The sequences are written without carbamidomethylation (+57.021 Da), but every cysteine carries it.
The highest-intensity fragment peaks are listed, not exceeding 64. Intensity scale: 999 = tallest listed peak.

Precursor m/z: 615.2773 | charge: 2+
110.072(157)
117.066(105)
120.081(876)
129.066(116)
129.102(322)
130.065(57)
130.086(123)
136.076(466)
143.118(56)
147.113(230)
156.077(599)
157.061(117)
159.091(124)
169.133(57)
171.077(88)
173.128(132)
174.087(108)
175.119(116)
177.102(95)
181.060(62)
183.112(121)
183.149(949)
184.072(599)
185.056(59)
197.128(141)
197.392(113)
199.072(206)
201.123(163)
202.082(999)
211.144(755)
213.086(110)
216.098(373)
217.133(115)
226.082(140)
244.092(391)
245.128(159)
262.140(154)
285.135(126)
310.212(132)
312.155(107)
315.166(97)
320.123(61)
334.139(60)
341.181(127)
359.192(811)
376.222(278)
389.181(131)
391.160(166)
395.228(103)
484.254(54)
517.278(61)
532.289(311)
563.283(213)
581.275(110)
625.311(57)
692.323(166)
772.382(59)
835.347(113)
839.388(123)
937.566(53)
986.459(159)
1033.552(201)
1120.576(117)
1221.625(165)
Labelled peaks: 120.081: immonium F, 129.102: y1-H2O, 130.086: y1-NH3, 147.113: y1, 216.098: a2, 226.082: b2-H2O, 244.092: b2, 262.140: y2, 334.139: internal FEG, 341.181: y3-H2O, 359.192: y3, 391.160: b3, 563.283: y5, 692.323: y6, 839.388: y7, 986.459: y8
Suggested sequence: NEFFEGFPDK
ID confidence: 99%
Modifications: none
Monoisotopic mass: 1228.5401 Da
Precursor mass error: -0.0 ppm
Cleavages seen: 7 of 9
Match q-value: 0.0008
Precursor neutral mass: 1228.540 Da
Specificity: one end was not made by the enzyme
Residues whose order the peaks leave open: N1-E2, G6-F7

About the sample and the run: The sample was prepared from Homo sapiens. Sample details: material: sputum. Protein digestion was performed with trypsin. The peptides were measured on Q Exactive HF.